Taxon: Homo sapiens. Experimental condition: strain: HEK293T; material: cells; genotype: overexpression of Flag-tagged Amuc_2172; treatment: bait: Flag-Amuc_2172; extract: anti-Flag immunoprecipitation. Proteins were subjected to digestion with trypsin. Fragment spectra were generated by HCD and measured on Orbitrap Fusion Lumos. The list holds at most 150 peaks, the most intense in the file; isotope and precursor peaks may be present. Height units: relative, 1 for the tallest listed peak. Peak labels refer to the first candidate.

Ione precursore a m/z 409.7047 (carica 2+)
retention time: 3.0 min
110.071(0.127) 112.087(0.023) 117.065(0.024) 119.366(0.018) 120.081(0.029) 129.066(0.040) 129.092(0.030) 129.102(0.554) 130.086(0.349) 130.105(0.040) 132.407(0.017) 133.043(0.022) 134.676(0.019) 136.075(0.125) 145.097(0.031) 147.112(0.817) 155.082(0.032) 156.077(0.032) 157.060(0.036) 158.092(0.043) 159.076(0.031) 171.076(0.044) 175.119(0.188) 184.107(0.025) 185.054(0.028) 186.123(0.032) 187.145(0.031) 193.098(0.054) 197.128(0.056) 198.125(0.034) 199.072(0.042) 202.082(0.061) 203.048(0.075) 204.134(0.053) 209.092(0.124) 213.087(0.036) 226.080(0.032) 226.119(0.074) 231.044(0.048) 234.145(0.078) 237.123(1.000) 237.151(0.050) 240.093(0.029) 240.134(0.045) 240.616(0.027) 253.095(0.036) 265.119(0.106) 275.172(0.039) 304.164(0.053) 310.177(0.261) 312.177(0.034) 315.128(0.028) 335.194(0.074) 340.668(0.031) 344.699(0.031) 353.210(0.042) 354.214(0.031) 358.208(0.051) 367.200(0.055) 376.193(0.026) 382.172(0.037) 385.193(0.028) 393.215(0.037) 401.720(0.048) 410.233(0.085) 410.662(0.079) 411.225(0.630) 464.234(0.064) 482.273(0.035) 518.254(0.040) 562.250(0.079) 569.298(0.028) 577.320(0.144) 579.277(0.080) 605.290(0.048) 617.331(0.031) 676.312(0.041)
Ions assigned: 147.112 (y1 +K), 204.134 (y2 +G), 275.172 (y3 +A), 518.254 (y5 +NE), 617.331 (y6 +V), 202.082 (b2 +SN), 129.102 (y1-H2O), 130.086 (y1-NH3), 186.123 (y2-H2O), 185.054 (b2-NH3), 315.128 (int(NEA)), 130.105 (y1-H2O M+1)
Proposed sequence: SNVNEAGK [high, 95%]
Mods: none
Formula: C32H55N11O14
Calculated monoisotopic mass: 817.3930 Da
Intensity explained: 29%
Bonds covered: 5 of 7
From protein: T-complex protein 11-like protein 1 (TCP11L1, Q9NUJ3)
Taxon: Homo sapiens
Observed mass: 817.395 Da
Order not fixed by the main ion series: S1-N2, N4-E5